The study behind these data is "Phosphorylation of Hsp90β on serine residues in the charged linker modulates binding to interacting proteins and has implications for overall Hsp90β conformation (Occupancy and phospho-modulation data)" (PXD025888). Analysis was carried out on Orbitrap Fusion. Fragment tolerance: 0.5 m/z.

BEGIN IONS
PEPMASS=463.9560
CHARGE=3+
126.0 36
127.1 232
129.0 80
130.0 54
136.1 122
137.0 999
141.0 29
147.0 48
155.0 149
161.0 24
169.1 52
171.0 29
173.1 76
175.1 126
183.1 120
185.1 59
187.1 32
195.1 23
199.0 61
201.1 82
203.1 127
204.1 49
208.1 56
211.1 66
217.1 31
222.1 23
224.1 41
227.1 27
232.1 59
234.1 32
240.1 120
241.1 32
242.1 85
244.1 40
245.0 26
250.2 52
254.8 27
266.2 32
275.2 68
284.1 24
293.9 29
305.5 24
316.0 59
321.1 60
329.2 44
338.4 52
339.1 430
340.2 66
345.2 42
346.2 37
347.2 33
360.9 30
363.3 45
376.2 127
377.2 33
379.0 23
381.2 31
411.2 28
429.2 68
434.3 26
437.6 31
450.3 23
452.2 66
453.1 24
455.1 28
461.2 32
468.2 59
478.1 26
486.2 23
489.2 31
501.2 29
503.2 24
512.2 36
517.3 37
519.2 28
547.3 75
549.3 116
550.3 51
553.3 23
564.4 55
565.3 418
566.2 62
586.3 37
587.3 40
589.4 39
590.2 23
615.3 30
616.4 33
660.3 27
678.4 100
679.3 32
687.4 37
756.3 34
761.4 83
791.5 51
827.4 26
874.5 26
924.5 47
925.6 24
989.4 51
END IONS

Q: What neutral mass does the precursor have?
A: It comes to 1388.846 Da, via (m/z − 1.00728) × 3.

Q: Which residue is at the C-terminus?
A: K, lysine.

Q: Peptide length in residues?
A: Residue count: 13.

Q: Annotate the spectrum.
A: 155.0 y1 +K[Label:13C(6)15N(2)], 242.1 y2 +S, 339.1 y3 +P, 452.2 y4 +L, 549.3 y5 +P, 827.4 y8 +AAK[Label:13C(6)15N(2)], 924.5 y9 +P, 587.3 y11^2 +LK[Label:13C(6)15N(2)], 217.1 b2 +ES, 137.0 y1-H2O, 224.1 y2-H2O, 321.1 y3-H2O, 199.0 b2-H2O, 453.1 y4 M+1, 550.3 y5 M+1, 925.6 y9 M+1

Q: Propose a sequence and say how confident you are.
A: ESLK[Label:13C(6)15N(2)]PAAK[Label:13C(6)15N(2)]PLPSK[Label:13C(6)15N(2)] (99%)

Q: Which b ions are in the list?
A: b2.

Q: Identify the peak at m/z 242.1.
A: m/z 242.1 is due to y2, that is, the last 2 residues (SK), charge 1+.